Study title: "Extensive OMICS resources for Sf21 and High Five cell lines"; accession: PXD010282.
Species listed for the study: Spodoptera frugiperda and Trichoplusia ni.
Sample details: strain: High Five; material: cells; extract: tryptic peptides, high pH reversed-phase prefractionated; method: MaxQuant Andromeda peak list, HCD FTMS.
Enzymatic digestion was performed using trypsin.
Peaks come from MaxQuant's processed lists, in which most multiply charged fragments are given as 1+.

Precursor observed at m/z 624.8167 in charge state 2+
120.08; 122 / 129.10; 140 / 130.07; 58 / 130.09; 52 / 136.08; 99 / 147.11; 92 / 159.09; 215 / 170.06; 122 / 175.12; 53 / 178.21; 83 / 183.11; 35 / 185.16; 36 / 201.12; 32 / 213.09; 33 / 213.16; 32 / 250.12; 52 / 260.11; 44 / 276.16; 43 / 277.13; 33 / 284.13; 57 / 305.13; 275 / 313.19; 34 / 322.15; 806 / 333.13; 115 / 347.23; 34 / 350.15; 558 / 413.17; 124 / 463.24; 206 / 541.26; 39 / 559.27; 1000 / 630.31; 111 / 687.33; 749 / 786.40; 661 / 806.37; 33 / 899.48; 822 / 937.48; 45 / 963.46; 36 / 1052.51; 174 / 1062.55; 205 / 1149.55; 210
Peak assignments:
| m/z | ion |
|---|---|
| 147.11 | y1 +K |
| 276.16 | y2 +E |
| 559.27 | y5 +PGE |
| 630.31 | y6 +A |
| 687.33 | y7 +G |
| 786.40 | y8 +V |
| 899.48 | y9 +L |
| 1062.55 | y10 +Y |
| 350.15 | b2 +WY |
| 463.24 | b3 +L |
| 129.10 | y1-H2O |
| 130.09 | y1-NH3 |
| 541.26 | y5-H2O |
| 322.15 | a2 |
| 185.16 | internal LV-CO |
| 213.16 | internal LV |
| 284.13 | internal PGE |
| 413.17 | internal PGEE |
| 136.08 | imm(Y) |
| 159.09 | imm(W) |
Call: WYLVGAPGEEK
Estimated confidence: 99%
Could also be: none
PTMs: none | Explained intensity: 79% | Backbone bonds with an ion: 8 of 10 | Organism: Trichoplusia ni | Precursor neutral mass: 1247.619 Da | Residues whose order the peaks leave open: P7-E9